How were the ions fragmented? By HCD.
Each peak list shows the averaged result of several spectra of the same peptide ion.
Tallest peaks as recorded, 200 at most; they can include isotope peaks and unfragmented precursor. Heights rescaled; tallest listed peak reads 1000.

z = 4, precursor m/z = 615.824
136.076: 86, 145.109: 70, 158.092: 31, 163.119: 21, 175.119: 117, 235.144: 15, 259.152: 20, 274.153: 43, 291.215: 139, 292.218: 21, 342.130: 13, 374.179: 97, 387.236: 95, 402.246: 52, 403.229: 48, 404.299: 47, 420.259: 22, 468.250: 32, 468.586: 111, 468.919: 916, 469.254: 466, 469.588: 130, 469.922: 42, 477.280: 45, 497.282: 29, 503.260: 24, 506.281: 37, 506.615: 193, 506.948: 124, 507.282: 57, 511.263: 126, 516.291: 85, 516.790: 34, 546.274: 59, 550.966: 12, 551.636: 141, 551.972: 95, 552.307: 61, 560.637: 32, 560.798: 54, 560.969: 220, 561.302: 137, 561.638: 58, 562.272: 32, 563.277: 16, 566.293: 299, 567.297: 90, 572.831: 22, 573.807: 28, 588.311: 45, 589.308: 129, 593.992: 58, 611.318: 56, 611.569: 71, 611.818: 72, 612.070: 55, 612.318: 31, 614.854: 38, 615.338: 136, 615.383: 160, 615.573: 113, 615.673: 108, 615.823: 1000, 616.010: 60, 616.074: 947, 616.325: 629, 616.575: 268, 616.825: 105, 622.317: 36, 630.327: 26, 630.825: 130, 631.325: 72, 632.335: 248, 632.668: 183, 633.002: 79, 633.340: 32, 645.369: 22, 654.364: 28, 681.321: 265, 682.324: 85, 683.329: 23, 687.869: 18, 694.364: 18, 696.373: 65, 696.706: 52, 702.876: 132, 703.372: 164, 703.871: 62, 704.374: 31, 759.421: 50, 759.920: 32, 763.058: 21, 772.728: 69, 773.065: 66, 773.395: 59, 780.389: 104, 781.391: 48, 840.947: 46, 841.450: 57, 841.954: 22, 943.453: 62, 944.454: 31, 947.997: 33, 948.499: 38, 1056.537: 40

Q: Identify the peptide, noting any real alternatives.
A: {"(+144.10)-NDK(+144.10)EQNK(+144.10)DIYVDYLDR": 0.99}

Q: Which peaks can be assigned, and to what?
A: [(136.076, "Y immonium"), (145.109, "tag ion"), (158.092, "y1-NH3"), (175.119, "y1"), (259.152, "b1"), (374.179, "b2"), (402.246, "internal K(+144.10)E"), (403.229, "y3"), (468.919, "b8 3+"), (469.254, "b8 3+ iso1"), (469.588, "b8 3+ iso2"), (469.922, "b8 3+ iso3"), (506.615, "b9 3+"), (506.948, "b9 3+ iso1"), (507.282, "b9 3+ iso2"), (560.969, "b10 3+"), (561.302, "b10 3+ iso1"), (561.638, "b10 3+ iso2"), (566.293, "y4"), (567.297, "y4 iso1"), (593.992, "b11 3+"), (611.318, "p-H2O 4+"), (611.569, "p-NH3 4+"), (611.818, "p-NH3 4+ iso1"), (612.070, "p-NH3 4+ iso2"), (612.318, "p-NH3 4+ iso3"), (615.823, "p 4+"), (616.074, "p 4+ iso1"), (616.325, "p 4+ iso2"), (616.575, "p 4+ iso3"), (630.327, "internal QNK(+144.10)D"), (632.335, "b12 3+"), (632.668, "b12 3+ iso1"), (633.002, "b12 3+ iso2"), (633.340, "b12 3+ iso3"), (645.369, "b7 2+"), (681.321, "y5"), (682.324, "y5 iso1"), (683.329, "y5 iso2"), (694.364, "b8-NH3 2+"), (696.373, "y14 3+"), (696.706, "y14 3+ iso1"), (702.876, "b8 2+"), (703.372, "b8 2+ iso1"), (703.871, "b8 2+ iso2"), (704.374, "b8 2+ iso3"), (759.421, "b9 2+"), (759.920, "b9 2+ iso1"), (780.389, "y6"), (781.391, "y6 iso1"), (840.947, "b10 2+"), (841.450, "b10 2+ iso1"), (841.954, "b10 2+ iso2"), (943.453, "y7"), (944.454, "y7 iso1"), (947.997, "b12 2+"), (948.499, "b12 2+ iso1"), (1056.537, "y8")]

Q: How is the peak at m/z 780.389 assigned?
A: The signal at m/z 780.389 is annotated y6: the last 6 residues (VDYLDR), charge 1+.

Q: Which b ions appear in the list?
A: b1, b2, b7, b8, b9, b10, b11 and b12.

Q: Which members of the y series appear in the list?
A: y1, y3, y4, y5, y6, y7, y8 and y14.